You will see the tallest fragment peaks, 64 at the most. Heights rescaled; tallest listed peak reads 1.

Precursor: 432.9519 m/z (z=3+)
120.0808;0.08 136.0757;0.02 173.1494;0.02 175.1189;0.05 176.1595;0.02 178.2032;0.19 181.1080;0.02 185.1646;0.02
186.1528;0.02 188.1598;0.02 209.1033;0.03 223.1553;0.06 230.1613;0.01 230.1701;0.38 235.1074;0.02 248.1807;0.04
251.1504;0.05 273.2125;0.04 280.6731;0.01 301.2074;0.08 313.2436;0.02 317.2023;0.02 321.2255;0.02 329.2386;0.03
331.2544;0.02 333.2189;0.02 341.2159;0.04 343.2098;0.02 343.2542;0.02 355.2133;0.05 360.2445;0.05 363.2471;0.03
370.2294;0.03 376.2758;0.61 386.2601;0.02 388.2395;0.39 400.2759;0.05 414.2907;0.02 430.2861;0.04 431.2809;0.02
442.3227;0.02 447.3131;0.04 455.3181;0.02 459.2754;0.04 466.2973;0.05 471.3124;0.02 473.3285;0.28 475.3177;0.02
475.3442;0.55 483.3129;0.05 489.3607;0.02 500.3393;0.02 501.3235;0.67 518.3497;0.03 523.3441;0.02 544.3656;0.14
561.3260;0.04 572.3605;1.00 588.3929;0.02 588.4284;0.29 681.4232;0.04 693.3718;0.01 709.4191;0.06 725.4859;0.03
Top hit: [TMT6plex]-ASLAHLVK[TMT6plex]
Confidence in the match: firm
Formula: C54[13C]8H107N13[15N]2O14; Monoisotopic mass: 1295.8331 Da; Error: +0.6 ppm; From protein: FYVE and coiled-coil domain-containing protein 1 (Fyco1, Q8VDC1); Position in protein: 434-441; Measured neutral mass: 1295.834 Da; Order taken from the database: none
Peak annotations: 572.36: b4, 501.32: b3, 376.28: y1, 475.34: y2, 388.24: b2, 230.17: cleaved tag, 588.43: y3, 473.33: a3, 544.37: a4, 301.21: b1, 223.16: int HL-CO, 709.42: b5, 251.15: int HL, 355.21: b5++, 360.24: a2, 483.31: b3-H2O, 681.42: a5, 273.21: a1, 725.49: y4, 363.25: y4++, 209.10: int AH, 370.23: b2-H2O, 181.11: int AH-CO

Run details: Sample origin: Mus musculus. Sample details: run type: fraction series; material: liver; genotype: Hlcs floxed; time: 24 h fasted; tmt mix: eGFP-injected control and iCre-injected Hlcs liver knockout; fraction: 12. The digesting enzyme was trypsin. Which instrument and fragmentation? Orbitrap Fusion Lumos and HCD.